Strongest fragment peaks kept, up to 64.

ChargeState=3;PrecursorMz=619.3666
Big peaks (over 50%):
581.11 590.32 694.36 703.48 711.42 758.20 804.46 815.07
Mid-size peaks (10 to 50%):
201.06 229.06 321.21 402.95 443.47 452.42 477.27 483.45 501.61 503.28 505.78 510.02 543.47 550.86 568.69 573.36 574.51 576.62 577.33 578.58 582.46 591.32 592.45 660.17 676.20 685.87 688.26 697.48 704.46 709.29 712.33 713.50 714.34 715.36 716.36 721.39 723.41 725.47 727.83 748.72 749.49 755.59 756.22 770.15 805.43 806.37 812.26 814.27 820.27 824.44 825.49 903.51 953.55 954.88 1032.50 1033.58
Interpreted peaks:
* 201.06 = a_2
* 229.06 = b_2
* 402.95 = y_7(2+)
* 452.42 = y_8(2+)
* 477.27 = b_8(2+)
* 503.28 = y_4
* 573.36 = y_10(2+) or y_5-17
* 577.33 = b_10(2+)
* 581.11 = y_15(3+)
* 590.32 = y_5
* 591.32 = y_5 M+1
* 694.36 = y_12(2+) or b_6-17
* 703.48 = y_6
* 704.46 = y_6 M+1
* 711.42 = b_6
* 712.33 = b_6 M+1
* 755.59 = b_13(2+)
* 758.20 = y_13(2+)
* 804.46 = y_7
* 805.43 = y_7 M+1
* 820.27 = b_14(2+)
* 824.44 = b_7
* 825.49 = b_7 M+1
* 903.51 = y_8
* 953.55 = b_8
* 1032.50 = y_9
Possible peptides:
1. DILKQIIEVTLSREKA, probability 0.99
Modified residues: none; Molecular formula: C82H146N22O26; Monoisotopic mass: 1855.0779 Da; Intensity explained: 57%; Protein match: Threonine synthase (thrc, Q42598); Position in protein: 499-514; Protein's organism: Schizosaccharomyces pombe; Measured neutral mass: 1855.078 Da

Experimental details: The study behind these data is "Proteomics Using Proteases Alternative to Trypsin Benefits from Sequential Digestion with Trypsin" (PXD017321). Organism: Schizosaccharomyces pombe OY26. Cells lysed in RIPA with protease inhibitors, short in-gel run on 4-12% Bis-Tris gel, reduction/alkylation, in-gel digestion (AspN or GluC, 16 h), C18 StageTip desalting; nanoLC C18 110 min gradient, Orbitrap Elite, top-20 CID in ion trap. Sample details: strain: oy26; material: whole cell lysate; extract: in-gel digest with AspN. Proteolysis was carried out with Asp-N. Mass spectrometer: LTQ Orbitrap Elite. Fragmentation method: CID. Fragment m/z values are accurate only to about 0.5.